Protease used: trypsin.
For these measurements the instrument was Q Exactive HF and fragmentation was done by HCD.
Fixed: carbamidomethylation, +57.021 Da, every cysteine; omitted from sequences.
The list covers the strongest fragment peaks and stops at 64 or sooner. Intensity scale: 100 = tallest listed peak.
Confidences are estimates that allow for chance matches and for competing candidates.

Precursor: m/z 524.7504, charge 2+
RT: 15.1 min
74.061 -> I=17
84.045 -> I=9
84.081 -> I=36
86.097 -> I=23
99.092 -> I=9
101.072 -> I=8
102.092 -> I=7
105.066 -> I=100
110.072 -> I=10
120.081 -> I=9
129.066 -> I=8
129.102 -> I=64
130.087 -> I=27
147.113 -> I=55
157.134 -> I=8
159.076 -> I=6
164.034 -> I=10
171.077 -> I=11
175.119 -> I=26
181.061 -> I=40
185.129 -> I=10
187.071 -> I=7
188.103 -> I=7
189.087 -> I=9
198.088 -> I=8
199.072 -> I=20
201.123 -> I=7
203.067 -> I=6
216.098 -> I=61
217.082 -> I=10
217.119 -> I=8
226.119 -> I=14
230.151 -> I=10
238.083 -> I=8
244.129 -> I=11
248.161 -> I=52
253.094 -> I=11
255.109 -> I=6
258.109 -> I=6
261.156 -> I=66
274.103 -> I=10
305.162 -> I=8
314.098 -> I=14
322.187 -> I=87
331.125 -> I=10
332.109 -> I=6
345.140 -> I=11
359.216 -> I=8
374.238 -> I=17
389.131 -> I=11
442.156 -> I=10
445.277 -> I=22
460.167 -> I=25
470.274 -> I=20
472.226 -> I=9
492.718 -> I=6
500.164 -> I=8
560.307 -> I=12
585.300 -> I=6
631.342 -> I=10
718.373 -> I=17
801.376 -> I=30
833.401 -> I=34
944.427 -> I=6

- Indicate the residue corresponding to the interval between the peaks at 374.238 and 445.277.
  The observed gap, 71.039, agrees with the residue mass of alanine (A), 71.037.

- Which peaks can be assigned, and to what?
  147.113 [y1 +K], 261.156 [y2 +N], 374.238 [y3 +I], 445.277 [y4 +A], 560.307 [y5 +D], 631.342 [y6 +A], 718.373 [y7 +S], 833.401 [y8 +D], 216.098 [b2 +SQ], 331.125 [b3 +D], 129.102 [y1-H2O], 130.087 [y1-NH3], 244.129 [y2-NH3], 944.427 [y9-NH3], 472.226 [y9-H2O++], 198.088 [b2-H2O], 199.072 [b2-NH3], 314.098 [b3-NH3], 188.103 [a2], 258.109 [internal ADA], 274.103 [internal DSA], 345.140 [internal SADA], 389.131 [internal DSAD], 84.045 [imm. Q-NH3], 84.081 [imm. K-NH3], 86.097 [imm. L/I], 101.072 [imm. Q]

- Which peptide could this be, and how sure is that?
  {"SQDSADAINK": 0.99}

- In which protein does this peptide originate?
  glutamate--tRNA ligase (ears-1, Q23315, Caenorhabditis elegans), residues 1110 to 1119.

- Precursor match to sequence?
  Since the calculated m/z is 524.7489, the error works out to +2.8 ppm.

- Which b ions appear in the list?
  b2 and b3.

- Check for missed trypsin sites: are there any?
  Missed cleavages: none.